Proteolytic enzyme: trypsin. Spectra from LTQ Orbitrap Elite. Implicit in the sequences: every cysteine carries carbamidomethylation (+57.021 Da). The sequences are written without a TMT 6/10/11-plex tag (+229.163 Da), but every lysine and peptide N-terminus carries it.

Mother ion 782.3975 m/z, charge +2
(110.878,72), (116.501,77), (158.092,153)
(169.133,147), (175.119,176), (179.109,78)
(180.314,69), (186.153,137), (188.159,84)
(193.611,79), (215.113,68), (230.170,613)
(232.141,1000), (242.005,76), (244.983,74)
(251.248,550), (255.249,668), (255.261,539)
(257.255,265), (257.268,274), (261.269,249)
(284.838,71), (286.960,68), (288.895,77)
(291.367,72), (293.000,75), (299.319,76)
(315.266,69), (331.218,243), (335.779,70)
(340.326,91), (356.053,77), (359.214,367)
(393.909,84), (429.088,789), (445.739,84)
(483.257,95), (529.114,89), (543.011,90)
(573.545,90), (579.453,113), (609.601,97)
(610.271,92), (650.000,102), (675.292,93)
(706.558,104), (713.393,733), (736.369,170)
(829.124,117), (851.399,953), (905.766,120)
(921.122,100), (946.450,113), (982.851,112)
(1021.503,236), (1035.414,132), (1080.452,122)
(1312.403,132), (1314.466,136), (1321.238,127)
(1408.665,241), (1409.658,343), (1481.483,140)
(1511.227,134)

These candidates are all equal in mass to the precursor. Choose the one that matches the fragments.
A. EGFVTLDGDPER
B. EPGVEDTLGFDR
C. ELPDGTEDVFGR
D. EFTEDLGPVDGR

Which one? D, EFTEDLGPVDGR. Tally of matched b and y ions: 2 for A, 2 for B, 3 for C and 7 for D.

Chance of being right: 0.99
Annotated peaks: 232.141 [y2] | 851.399 [b5] | 713.393 [y7] | 230.170 [whole tag] | 359.214 [b1] | 331.218 [a1] | 1021.503 [b7] | 175.119 [y1] | 736.369 [b4] | 158.092 [y1-NH3] | 215.113 [y2-NH3]